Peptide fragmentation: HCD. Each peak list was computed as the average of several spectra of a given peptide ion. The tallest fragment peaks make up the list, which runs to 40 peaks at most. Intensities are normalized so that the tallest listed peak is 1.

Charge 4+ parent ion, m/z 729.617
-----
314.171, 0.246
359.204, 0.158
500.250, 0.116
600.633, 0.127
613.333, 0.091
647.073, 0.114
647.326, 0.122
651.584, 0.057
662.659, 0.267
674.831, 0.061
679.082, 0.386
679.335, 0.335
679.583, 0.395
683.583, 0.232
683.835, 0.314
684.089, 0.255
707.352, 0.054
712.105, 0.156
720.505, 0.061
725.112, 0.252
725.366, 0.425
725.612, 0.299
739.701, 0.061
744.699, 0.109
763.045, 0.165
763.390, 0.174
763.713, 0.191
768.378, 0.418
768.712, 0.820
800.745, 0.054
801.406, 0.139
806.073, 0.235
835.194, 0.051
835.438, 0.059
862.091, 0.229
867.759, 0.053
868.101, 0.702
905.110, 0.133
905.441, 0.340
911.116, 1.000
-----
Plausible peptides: {"ALEWLADIW[+15.9949]WDDKKHYNPSLKDR": 0.20, "ALEWLADIWW[+15.9949]DDKKHYNPSLKDR": 0.20, "ALEWLADIWWDDKKH[+15.9949]YNPSLKDR": 0.10, "ALEWLADIWWDDKKHYNP[+15.9949]SLKDR": 0.05, "something unlisted": 0.45}
Positional isomers that this scan does not fully resolve.
Peak identities (top candidate):
744.699 y17³⁺
768.378 y18³⁺ +A
806.073 y19³⁺ +L
868.101 y20³⁺ +W
911.116 y21³⁺ +E
683.583 y21⁴⁺
314.171 b3 +ALE
500.250 b4 +W
613.333 b5 +L
725.112 precursor-H2O⁴⁺
725.366 precursor-NH3⁴⁺
683.835 y21⁴⁺ isotope
684.089 y21⁴⁺ 2nd isotope
725.612 precursor-NH3⁴⁺ isotope
768.712 y18³⁺ isotope